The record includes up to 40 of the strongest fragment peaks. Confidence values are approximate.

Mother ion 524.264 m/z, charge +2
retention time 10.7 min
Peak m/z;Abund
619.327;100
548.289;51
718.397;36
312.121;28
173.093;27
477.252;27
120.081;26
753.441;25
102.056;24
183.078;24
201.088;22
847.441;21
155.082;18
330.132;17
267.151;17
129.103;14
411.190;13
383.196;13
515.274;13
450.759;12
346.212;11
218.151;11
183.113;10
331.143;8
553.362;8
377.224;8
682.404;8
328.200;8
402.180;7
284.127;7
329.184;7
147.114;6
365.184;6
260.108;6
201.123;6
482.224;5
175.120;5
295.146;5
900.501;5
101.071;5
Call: EAEVAAMQAK [0.99]
Monoisotopic mass: 1046.5066 Da
Cleavages seen: 8 of 9
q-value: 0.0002
Neutral mass: 1046.513 Da
Residues whose order the peaks leave open: E1-A2
Fragment matches: 101.071 Imm-Q; 102.056 a1; 129.103 y1-H2O; 147.114 y1; 173.093 a2; 183.078 b2-H2O; 201.088 b2; 201.123 y2-NH3; 218.151 y2; 260.108 internal MQ; 312.121 b3-H2O; 328.200 y3-H2O; 329.184 y3-NH3; 330.132 b3; 331.143 internal AMQ; 346.212 y3; 402.180 internal AAMQ; 411.190 b4-H2O; 477.252 y4; 482.224 b5-H2O; 548.289 y5; 619.327 y6; 718.397 y7; 847.441 y8

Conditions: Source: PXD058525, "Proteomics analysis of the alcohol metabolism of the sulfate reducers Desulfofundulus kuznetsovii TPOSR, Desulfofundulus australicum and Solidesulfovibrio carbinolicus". Label-free proteomics of sulfate-reducing bacteria grown on different alcohols as electron donors, with lactate as a non-alcohol control, to identify the alcohol dehydrogenases and aldehyde oxidoreductases used. Desulfofundulus kuznetsovii TPOSR was grown on methanol, ethanol, propanediols, butanol, pentanol and heptanol, with and without cobalt and vitamin B12. Desulfofundulus australicum and Solidesulfovibrio carbinolicus were grown on methanol, ethanol and lactate, in biological triplicates. The sample: material: cells; genotype: wild type; treatment: electron donor: ethanol; dose: 20 mM; medium: sulfate basal medium with cobalt and vitamin B12; time: mid-exponential phase. Protease for the digest: trypsin. Acquisition details: instrument Orbitrap Exploris 480, fragmentation HCD.